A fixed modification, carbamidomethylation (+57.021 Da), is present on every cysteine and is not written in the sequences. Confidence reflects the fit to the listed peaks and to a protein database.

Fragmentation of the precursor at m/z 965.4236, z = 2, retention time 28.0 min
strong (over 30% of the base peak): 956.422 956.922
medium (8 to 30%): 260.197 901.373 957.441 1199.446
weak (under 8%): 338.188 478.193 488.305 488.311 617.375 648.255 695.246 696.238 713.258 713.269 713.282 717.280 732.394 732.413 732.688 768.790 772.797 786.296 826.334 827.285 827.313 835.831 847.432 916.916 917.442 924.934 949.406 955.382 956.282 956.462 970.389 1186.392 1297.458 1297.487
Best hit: KPEY(+79.97)DLEEDDQEVLK (confidence 99%)
Mods: phosphorylation on Y4 | Cleavages seen: 8 of 14 | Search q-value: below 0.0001 | Organism: Homo sapiens | Measured neutral mass: 1928.833 Da | Residues the ladder does not order: P2-D5, E8-D9, D10-Q11, L14-K15
Peak annotations:
y2 260.197
y4 488.311
y14++ 901.373
b5 713.258
b6 826.334
b7 955.382
b7++ 478.193
b9 1199.446
b12++ 786.296
b13++ 835.831
y8-H2O 957.441
b5-H2O 695.246
b5-NH3 696.238
b10-NH3 1297.458
b13-NH3++ 827.313
prec-H2O++ 956.422
prec-NH3++ 956.922
int PEY(+79.97)DLE 827.285

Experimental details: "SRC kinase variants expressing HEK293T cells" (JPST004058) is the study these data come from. Species of origin: Homo sapiens. Sample details: strain: HEK293T; material: cell lysate; extract: TiO2 phosphopeptide enrichment. The sample was digested using trypsin.